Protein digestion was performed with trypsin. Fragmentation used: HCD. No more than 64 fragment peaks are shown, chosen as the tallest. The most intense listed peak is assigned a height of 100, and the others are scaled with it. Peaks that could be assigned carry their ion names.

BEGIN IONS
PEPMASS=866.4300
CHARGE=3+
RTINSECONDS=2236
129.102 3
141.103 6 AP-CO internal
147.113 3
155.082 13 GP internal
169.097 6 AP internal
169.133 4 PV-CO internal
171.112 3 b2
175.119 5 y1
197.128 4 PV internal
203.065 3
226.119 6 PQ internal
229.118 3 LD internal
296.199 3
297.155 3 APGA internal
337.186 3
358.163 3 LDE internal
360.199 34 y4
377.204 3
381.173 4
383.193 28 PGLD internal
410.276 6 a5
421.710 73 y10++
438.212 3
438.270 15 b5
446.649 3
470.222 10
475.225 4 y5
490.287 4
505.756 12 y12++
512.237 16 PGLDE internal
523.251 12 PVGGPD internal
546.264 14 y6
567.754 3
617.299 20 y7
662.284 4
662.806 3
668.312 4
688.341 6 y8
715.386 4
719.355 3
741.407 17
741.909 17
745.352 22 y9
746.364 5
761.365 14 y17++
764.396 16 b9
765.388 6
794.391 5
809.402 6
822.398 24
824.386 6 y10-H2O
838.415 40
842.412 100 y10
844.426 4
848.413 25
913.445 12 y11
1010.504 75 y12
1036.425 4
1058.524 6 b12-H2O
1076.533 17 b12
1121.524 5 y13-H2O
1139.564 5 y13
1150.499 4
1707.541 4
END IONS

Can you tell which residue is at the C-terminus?
That is arginine (R).

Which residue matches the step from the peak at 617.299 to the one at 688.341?
The gap comes to 71.042. The residue that fits is alanine (A), residue mass 71.037.

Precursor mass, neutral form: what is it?
Evaluating 3 × (m/z − 1.00728) gives 2596.268 Da.

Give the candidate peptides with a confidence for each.
1. LGAPVGGPDPQSPGLDEPAPGAAADGGAR (almost certain)

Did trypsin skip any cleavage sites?
It has none.